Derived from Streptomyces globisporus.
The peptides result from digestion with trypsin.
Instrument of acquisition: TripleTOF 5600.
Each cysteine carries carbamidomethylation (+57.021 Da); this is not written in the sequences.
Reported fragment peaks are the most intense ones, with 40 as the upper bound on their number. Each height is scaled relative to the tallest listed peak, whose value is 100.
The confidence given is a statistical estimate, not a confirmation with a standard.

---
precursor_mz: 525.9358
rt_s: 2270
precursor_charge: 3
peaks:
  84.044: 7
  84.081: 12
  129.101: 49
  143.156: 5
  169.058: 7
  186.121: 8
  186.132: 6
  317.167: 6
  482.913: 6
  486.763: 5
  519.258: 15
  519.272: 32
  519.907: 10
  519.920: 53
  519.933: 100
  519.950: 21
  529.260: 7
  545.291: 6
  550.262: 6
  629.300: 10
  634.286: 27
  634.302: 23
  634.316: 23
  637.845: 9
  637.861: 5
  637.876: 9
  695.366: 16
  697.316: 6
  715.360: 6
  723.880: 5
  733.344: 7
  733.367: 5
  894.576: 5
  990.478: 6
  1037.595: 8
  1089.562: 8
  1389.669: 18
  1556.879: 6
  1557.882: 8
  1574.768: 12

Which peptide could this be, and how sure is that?
EGN(deam)GKVEKVDTWGR [good, 90%]

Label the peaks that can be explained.
84.044 imm E-H2O, 84.081 imm K-NH3, 169.058 b_2-H2O, 519.272 y_4, 519.933 precursor-H2O^3+, 529.260 b_10^2+, 545.291 y_9^2+, 634.302 y_5, 637.845 y_11^2+, 695.366 y_12^2+, 697.316 b_7-H2O, 715.360 y_6-H2O, 723.880 y_13^2+, 733.367 y_6, 1089.562 y_9

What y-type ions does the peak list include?
y4, y5, y6, y9, y11, y12 and y13.

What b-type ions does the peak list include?
b10.